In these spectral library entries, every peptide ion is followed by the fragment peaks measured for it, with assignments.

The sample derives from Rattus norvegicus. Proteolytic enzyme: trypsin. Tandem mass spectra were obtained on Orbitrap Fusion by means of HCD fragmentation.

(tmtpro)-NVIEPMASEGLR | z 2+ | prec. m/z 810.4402
143.118 3
158.092 11 y1-NH3
173.498 5
175.119 40 y1
201.106 4 PM-CO internal
229.101 5 PM internal
230.170 14
232.177 4
233.180 8
271.177 5 y2-NH3
274.104 5 SEG internal
300.138 11 PMA internal
305.215 13 cleaved tag
328.198 10 y3-NH3
340.133 7
345.225 57 y3
387.170 4 PMAS internal
391.263 7 a1
411.170 4
419.258 53 b1
429.256 5
451.320 4
474.267 6 y4
490.331 20 a2
498.202 5
516.212 5 PMASE internal
518.326 40 b2
561.299 7 y5
573.234 4 PMASEG internal
603.415 4 a3
607.337 5
631.410 28 b3
632.336 8 y6
658.323 3
680.390 3
686.318 5
690.374 4
708.385 10
732.458 5 a4
760.453 52 b4
800.398 5
801.435 4 p-H2O^2+
801.929 7 p-NH3^2+
842.419 4 y8-H2O
843.404 14 y8-NH3
860.430 100 y8
988.547 5 b6
989.473 19 y9
1059.584 4 b7
1102.556 22 y10
1201.625 16 y11
1315.668 8
1387.702 4
1388.705 4
1390.712 8
1441.718 8
1445.729 7
1446.731 8
1447.733 10
1458.739 28
1459.740 56
1462.750 34
1463.754 43
1464.756 61
Match confidence: high, 99%

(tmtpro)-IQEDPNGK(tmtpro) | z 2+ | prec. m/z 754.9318
173.150 2
173.500 3
175.156 1
178.166 1
179.170 2
212.103 1 PN internal
230.170 23
232.177 4
233.180 11
248.194 3
304.230 3
305.215 31 cleaved tag
373.135 3 QED internal
388.288 5
390.304 29 a1
398.203 1
415.230 3
418.299 46 b1
435.325 1
451.320 9 y1
487.264 2
490.274 4
508.342 22 y2
518.362 3 a2
546.357 19 b2
547.294 2
558.302 4
562.312 3
564.319 5
605.358 2 y3-NH3
622.385 7 y3
633.353 2
647.405 4 a3
675.400 14 b3
701.426 4 y4-H2O
702.411 7 y4-NH3
718.439 4
719.437 100 y4
745.926 2 p-H2O^2+
746.420 3 p-NH3^2+
773.401 2 b4-NH3
789.426 1
790.427 70 b4
817.437 1 y5-NH3
834.464 10 y5
945.497 1 y6-H2O
963.506 5 y6
1001.523 5 b6
1058.544 3 b7
1073.554 3 y7-H2O
1074.540 6 y7-NH3
1091.565 8 y7
1204.650 3
1279.694 3
1330.703 2
1331.698 3
1334.709 2
1335.715 3
1336.715 3
1347.720 7
1348.721 12
1351.731 8
1352.734 9
1353.739 16
Match confidence: high, 99%

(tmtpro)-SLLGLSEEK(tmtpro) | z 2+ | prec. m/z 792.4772
120.081 18
136.076 10
159.092 44
169.097 11
173.498 38
175.119 24
175.156 9
201.123 29
229.118 16
230.170 81
232.177 18
233.180 21
256.108 9
274.118 20
298.140 13
305.215 85 cleaved tag
348.256 9
388.288 16
392.247 61 b1
418.235 12
418.299 13
425.236 19
434.257 12
451.320 100 y1
477.336 11 a2
505.331 54 b2
545.337 9
560.315 10
561.318 11
565.304 22
580.362 26 y2
590.420 10 a3
618.414 30 b3
637.384 27
648.352 14
675.435 31 b4
678.388 25
710.408 12
752.411 23
788.520 15 b5
796.434 20 y4
797.440 28
832.423 9
849.464 30
910.518 9
935.494 13
936.498 20
937.500 23
966.543 23 y6
967.546 31
1016.504 11
1052.528 19
1080.633 14
1134.642 11
1412.698 15
1423.811 12
1424.709 27
1424.811 15
1425.817 25
1427.826 22
1428.728 17
1428.829 23
1429.731 19
1429.832 37
Match confidence: high, 99%

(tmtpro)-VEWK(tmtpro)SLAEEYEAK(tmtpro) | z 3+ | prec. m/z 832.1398
120.081 13
136.076 5 imm. Y
173.496 7
173.501 23
175.119 12
201.123 5
229.118 6
230.170 13
259.092 8
272.124 6
286.140 5
305.214 14
308.193 5
323.225 5
348.256 5
365.214 16
371.193 5
372.222 7
385.208 4
388.287 6
400.733 26
404.283 6 b1
407.741 7 y4^2+
418.298 8
420.241 6
444.172 5
450.316 4
451.257 4
451.320 65 y1
456.741 8
459.191 4
465.254 44
466.743 18
472.261 7 y5^2+
516.310 9
521.263 5
522.784 4
523.285 5
529.775 100
533.326 6 b2
536.783 38 y6^2+
548.372 4
550.388 11
564.404 19
579.309 36
586.317 14
615.378 14
628.843 5 y8^2+
661.385 4
675.437 5
679.431 12
693.446 27
729.421 9
778.500 4
792.515 13
800.459 9
861.462 5
929.500 5
1058.543 14
1063.632 5
1072.558 4 y6
1077.645 8
1157.611 10
1256.682 4 y8
Match confidence: fairly high, 95%

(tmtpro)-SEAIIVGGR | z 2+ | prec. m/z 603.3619
145.097 5
157.108 5 y1-H2O
158.092 21 y1-NH3
173.499 17
175.119 48 y1
215.114 7 y2-NH3
230.170 27
232.140 6 y2
233.180 7
235.119 4
238.118 4
240.098 8
241.082 10
256.129 14
258.091 8
258.108 7
272.135 21 y3-NH3
288.119 5
289.162 15 y3
305.214 19 cleaved tag
314.171 6 EAI internal
323.225 5
357.159 4
371.203 13 y4-NH3
388.230 17 y4
388.288 5
392.246 16 b1
451.320 41
484.288 4 y5-NH3
501.314 15 y5
521.289 15 b2
538.353 4
545.273 4
550.388 5
564.331 5 a3
564.404 18
592.326 46 b3
594.355 6 p-H2O^2+
614.398 5 y6
677.415 8 a4
685.435 37 y7
693.447 6
702.447 5
705.410 61 b4
722.435 7
814.477 10 y8
818.494 25 b5
901.510 8
917.563 6 b6
958.532 5
973.545 7
976.553 13
1027.557 16
1030.568 9
1031.569 12
1032.573 13
1033.576 16
1044.581 47
1045.580 100
1048.591 69
1049.595 87
1073.578 4
1074.579 6
1076.587 9
Match confidence: high, 99%